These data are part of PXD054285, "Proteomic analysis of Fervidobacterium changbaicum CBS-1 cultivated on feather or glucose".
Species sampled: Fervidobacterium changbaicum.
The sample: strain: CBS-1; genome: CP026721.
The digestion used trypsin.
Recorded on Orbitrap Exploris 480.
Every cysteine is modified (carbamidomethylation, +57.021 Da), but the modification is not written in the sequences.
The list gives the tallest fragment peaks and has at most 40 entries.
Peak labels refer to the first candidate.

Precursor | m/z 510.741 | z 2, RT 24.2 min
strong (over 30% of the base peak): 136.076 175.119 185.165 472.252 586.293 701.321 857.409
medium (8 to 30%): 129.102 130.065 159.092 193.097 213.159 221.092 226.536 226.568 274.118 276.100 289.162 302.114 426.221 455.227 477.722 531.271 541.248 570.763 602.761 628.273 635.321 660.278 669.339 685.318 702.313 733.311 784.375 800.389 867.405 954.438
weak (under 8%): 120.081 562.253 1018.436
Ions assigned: 175.119 [y1 +R], 472.252 [y4 +PAE], 586.293 [y5 +N], 701.321 [y6 +D], 800.389 [y7 +V], 857.409 [y8 +G], 221.092 [b2 +YG], 455.227 [y4-17], 628.273 [b6-18], 193.097 [a2], 136.076 [imm Y]
Likeliest peptide: YGVDNPAER
How sure: 99%
Modified residues: none
Chemical formula: C43H65N13O16
Calculated mass: 1019.4672 Da
Intensity explained: 46%
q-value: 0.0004
Protein: Sulfurtransferase complex subunit TusB (dsrH, A0ABX5QQV2)
Position in protein: 8-16
Species: Fervidobacterium changbaicum
Neutral mass: 1019.467 Da
Likely also present: VLDWSM(+15.99)DKDHNR (3+), giving 213.159 [b2], 289.162 [y2], 426.221 [y3], 541.248 [y4], 669.339 [y5], 1018.436 [y8]